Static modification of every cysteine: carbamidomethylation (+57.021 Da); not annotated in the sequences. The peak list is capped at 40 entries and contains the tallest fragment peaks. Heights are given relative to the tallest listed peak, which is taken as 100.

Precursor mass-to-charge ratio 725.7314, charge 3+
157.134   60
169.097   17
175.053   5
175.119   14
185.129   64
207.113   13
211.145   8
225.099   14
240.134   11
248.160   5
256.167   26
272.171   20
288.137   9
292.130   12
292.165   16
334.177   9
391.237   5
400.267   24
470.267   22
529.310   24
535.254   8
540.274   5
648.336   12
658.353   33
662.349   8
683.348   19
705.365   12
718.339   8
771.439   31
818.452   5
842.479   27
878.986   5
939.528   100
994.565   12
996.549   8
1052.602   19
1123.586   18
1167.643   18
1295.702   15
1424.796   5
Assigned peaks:
y8	939.53
b2	185.13
a2	157.13
y5	658.35
y6	771.44
y7	842.48
b3	256.17
y4	529.31
y3	400.27
y8 2+	470.27
y2	272.17
y9	1052.60
b10	1123.59
y10	1167.64
int PA	169.10
int YK	292.17
y11	1295.70
y1	175.12
int AYG	292.13
int YGI	334.18
int LP	211.15
int YKQD	535.25
y15 2+	878.99
ID: ALAYGIYKQDLPALEEKPR, 99%
PTMs: none | Mass error: -0.5 ppm | Protein match: Heat shock 70 kDa protein 4 (HSPA4, P34932) | Position in protein: 178-196 | Organism: Homo sapiens | Precursor neutral mass: 2174.172 Da

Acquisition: The sample comes from Homo sapiens. Experimental condition: material: lung tissue; clinical group: lung squamous cell carcinoma tumor; method: label-free LC-MS/MS, Q Exactive, basic reversed-phase fractionation; fraction: bRPLC fraction 12. Spectra were acquired by HCD fragmentation.